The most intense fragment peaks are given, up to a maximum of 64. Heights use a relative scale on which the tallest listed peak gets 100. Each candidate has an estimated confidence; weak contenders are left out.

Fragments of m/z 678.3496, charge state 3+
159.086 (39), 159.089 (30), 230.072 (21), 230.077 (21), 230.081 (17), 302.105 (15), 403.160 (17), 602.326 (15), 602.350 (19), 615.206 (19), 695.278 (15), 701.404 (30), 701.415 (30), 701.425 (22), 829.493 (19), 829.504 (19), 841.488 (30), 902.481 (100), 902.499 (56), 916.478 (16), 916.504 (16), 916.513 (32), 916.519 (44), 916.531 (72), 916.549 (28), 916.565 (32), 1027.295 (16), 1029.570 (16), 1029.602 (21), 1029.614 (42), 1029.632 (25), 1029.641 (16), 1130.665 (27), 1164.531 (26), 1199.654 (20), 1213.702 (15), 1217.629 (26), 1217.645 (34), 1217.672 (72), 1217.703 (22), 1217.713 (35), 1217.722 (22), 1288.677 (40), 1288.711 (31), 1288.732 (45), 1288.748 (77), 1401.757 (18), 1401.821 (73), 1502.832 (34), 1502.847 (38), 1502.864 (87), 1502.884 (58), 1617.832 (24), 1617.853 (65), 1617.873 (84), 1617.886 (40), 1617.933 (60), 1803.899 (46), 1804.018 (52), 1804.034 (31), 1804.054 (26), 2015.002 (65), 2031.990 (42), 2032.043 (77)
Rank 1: DNWDTLASTLSKVREQLG - 0.99
Modifications: none
Molecular formula: C87H141N25O31
Calculated mass: 2032.0225 Da
Matched intensity: 29%
Source protein: Apolipoprotein A-I (APOA1, P15497)
Protein's organism: Bos taurus
Fragment annotation:
159.086 39 n/a
159.089 30 imm W
230.072 21 n/a
230.077 21 b_2
230.081 17 n/a
302.105 15 n/a
403.160 17 int WDT
602.326 15 y_5
602.350 19 n/a
615.206 19 b_5-NH3
695.278 15 n/a
701.404 30 y_6
701.415 30 n/a
701.425 22 n/a
829.493 19 y_7
829.504 19 n/a
841.488 30 n/a
902.481 100 y_16 2+
902.499 56 n/a
916.478 16 n/a
916.504 16 n/a
916.513 32 n/a
916.519 44 y_8
916.531 72 n/a
916.549 28 n/a
916.565 32 n/a
1027.295 16 n/a
1029.570 16 n/a
1029.602 21 y_9
1029.614 42 n/a
1029.632 25 n/a
1029.641 16 n/a
1130.665 27 y_10
1164.531 26 n/a
1199.654 20 y_11-H2O
1213.702 15 n/a
1217.629 26 n/a
1217.645 34 n/a
1217.672 72 y_11
1217.703 22 n/a
1217.713 35 n/a
1217.722 22 n/a
1288.677 40 n/a
1288.711 31 n/a
1288.732 45 y_12
1288.748 77 n/a
1401.757 18 n/a
1401.821 73 y_13
1502.832 34 n/a
1502.847 38 y_14
1502.864 87 n/a
1502.884 58 n/a
1617.832 24 n/a
1617.853 65 n/a
1617.873 84 n/a
1617.886 40 y_15
1617.933 60 n/a
1803.899 46 n/a
1804.018 52 y_16
1804.034 31 n/a
1804.054 26 n/a
2015.002 65 n/a
2031.990 42 n/a
2032.043 77 n/a

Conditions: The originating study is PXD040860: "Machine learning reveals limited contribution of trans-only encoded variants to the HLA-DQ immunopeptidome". Sample origin: Homo sapiens. No enzymatic digestion preceded the measurement of these peptides. The measurements were made on TripleTOF 5600.